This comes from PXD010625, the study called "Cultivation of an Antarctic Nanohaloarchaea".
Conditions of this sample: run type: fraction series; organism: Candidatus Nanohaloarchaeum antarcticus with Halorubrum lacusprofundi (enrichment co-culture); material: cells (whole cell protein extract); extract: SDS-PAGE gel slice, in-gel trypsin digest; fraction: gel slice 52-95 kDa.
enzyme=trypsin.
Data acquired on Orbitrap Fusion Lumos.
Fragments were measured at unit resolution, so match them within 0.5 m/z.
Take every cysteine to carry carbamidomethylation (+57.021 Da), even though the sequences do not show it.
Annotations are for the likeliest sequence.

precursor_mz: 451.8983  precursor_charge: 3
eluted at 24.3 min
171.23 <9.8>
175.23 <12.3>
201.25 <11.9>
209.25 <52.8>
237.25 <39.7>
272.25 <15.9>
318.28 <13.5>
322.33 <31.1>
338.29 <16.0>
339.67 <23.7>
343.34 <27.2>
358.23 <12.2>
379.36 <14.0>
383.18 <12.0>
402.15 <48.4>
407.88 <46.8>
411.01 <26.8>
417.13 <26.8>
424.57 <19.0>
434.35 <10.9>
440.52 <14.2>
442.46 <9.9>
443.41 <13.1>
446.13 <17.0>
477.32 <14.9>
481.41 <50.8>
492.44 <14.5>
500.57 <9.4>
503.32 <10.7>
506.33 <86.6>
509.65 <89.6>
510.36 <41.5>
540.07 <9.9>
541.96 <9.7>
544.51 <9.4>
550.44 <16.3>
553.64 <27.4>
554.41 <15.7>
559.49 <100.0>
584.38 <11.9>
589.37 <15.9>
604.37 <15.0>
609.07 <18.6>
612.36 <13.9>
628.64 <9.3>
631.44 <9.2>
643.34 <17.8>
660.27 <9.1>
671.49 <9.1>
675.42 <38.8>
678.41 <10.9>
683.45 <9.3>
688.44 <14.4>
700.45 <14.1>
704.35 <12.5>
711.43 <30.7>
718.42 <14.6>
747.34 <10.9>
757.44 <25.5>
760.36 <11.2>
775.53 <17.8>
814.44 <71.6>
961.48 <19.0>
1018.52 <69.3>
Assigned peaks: {"y1 +R": 175.23, "y2 +P": 272.25, "y3 +A": 343.34, "y4 +Y": 506.33, "y5 +H": 643.34, "y5++": 322.33, "y6 +G": 700.45, "y7 +G": 757.44, "y7++": 379.36, "y8 +G": 814.44, "y8++": 407.88, "y9 +F": 961.48, "y9++": 481.41, "y10 +G": 1018.52, "y10++": 509.65, "y11++ +V": 559.49, "y12++ +V": 609.07, "b2 +HV": 237.25, "b8": 711.43, "b11++ +HYA": 541.96, "b3-H2O": 318.28, "a2": 209.25, "precursor-H2O+++": 446.13}
Peptide call: HVVGFGGGHYAPR (confidence 99%)
Mods: none | Precursor error: -0.5 ppm | Intensity explained: 57% | Cleavages seen: 12 of 12 | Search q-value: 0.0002 | Precursor neutral mass: 1352.673 Da | Order taken from the database: none